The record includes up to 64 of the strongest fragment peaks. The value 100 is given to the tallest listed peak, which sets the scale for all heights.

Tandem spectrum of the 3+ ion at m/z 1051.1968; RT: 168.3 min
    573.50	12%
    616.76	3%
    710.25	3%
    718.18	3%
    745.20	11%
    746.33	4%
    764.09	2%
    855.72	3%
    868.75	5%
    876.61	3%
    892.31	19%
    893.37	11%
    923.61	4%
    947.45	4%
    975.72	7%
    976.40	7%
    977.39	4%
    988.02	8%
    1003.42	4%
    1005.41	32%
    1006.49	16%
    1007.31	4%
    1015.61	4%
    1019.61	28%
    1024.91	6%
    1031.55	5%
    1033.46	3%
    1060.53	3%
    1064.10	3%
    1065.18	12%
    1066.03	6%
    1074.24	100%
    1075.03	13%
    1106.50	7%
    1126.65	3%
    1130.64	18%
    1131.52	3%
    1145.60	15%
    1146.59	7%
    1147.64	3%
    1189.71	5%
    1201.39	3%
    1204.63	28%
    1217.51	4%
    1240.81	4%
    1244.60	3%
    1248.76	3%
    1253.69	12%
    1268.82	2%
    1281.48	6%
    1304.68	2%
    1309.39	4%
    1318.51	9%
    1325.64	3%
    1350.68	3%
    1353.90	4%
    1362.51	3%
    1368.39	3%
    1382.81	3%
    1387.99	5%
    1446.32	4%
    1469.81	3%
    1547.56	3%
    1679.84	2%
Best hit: [+42.0106]-SSSNVEVFIPVSQGNTNGFPATASNDLK[+229.1629]
Confidence: 0.90
Modified residues: acetylation on the N-terminus and a TMT 6/10/11-plex tag on K28
Formula: C134[13C]4H216N35[15N]O48
Matched intensity: 55%
Backbone bonds with an ion: 8 of 27
Taxon: Homo sapiens
Residues the ladder does not order: S1-V5, P10-F19, P20-T22, A23-S24, N25-K28
What each peak is: 1074.24: y19^2 | 1005.41: b9 | 892.31: b8 | 1130.64: y20^2 | 1006.49: b9 13C | 1145.60: y9 | 573.50: y9^2 | 1065.18: y19-18^2 | 1253.69: y22^2 | 893.37: b8 13C | 745.20: b7 | 1318.51: y23^2 | 1146.59: y9 13C | 1031.55: y8-17 | 1217.51: b24^2 | 746.33: b7 13C | 876.61: y6

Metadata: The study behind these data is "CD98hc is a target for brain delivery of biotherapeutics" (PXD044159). Source species: Homo sapiens. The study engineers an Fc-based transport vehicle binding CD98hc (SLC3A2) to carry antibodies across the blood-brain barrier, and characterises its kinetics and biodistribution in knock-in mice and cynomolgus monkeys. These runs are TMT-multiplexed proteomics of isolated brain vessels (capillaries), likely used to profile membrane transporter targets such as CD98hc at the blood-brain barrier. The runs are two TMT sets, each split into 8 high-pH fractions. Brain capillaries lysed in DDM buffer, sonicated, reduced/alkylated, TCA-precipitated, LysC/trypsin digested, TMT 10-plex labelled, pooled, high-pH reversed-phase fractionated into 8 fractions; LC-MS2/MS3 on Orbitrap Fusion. enzyme=trypsin. For these measurements the instrument was Orbitrap Fusion and fragmentation was done by CID. Fragment m/z values are accurate only to about 0.5.